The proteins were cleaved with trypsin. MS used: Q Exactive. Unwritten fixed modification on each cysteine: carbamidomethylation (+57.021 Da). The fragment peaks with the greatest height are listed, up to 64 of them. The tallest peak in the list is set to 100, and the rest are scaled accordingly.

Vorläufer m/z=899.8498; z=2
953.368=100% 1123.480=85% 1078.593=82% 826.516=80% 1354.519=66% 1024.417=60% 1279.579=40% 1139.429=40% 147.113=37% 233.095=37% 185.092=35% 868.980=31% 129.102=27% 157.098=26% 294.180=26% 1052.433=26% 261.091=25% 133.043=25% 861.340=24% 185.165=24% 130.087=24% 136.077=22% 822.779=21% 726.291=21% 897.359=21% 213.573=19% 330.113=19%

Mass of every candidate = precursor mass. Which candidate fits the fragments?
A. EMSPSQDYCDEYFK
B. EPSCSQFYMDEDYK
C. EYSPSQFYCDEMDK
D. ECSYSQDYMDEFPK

A. Number of matched b and y ions: 8 for A, 1 for B, 1 for C and 1 for D.

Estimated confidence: 99%
Assigned peaks:
147.11	y_1 +K
294.18	y_2 +F
861.34	y_6
1024.42	y_7 +Y
1139.43	y_8 +D
1354.52	y_10 +SQ
726.29	y_11^2 +P
261.09	b_2 +EM
129.10	y_1-H2O
130.09	y_1-NH3
330.11	b_3-H2O
233.10	a_2
133.04	imm. C(cam)
136.08	imm. Y